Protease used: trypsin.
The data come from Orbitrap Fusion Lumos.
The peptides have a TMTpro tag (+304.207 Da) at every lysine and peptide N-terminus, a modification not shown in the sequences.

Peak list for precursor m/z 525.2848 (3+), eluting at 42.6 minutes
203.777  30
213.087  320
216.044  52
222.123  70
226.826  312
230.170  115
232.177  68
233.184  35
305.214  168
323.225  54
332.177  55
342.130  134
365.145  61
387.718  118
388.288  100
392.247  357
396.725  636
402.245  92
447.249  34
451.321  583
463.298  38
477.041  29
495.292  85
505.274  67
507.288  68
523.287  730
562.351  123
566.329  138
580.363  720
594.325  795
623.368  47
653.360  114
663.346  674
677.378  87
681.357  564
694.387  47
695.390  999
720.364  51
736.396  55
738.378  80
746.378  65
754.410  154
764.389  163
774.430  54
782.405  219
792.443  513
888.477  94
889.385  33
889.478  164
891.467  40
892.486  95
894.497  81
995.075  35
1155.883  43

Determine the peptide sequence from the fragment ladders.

Charge 3+ and m/z 525.2848 put the neutral mass of the precursor at 1572.833 Da.

y series (read from the C-terminus; start 19.018, water plus a proton):
y1 451.321: +432.303 = K(+304.21)
y2 580.363: +129.042 = E
y3 695.390: +115.027 = D
y4 792.443: +97.053 = P
Going from the last y ion to the whole peptide (MH+): 781.40 = residues not identified by this step

The b series goes from the N-terminus, and its starting value is a proton (1.007):
b1 392.247: +391.240 = S with the terminal +304.21
b2 523.287: +131.040 = M
b3 594.325: +71.038 = A
b4 681.357: +87.032 = S
b5 782.405: +101.048 = T

The match is SMASTPDEK (calculated mass 1572.831 Da).

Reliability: 99%
Interpreted peaks: {"451.32": "y1+", "580.36": "y2+", "695.39": "y3+", "792.44": "y4+", "396.73": "y4++", "447.25": "y5++", "392.25": "b1+", "523.29": "b2+", "594.33": "b3+", "681.36": "b4+", "782.41": "b5+", "562.35": "y2-H2O+", "677.38": "y3-H2O+", "774.43": "y4-H2O+", "387.72": "y4-H2O++", "505.27": "b2-H2O+", "663.35": "b4-H2O+", "764.39": "b5-H2O+", "495.29": "a2+", "566.33": "a3+", "653.36": "a4+", "754.41": "a5+", "213.09": "int(PD)", "342.13": "int(PDE)", "305.21": "intact tag"}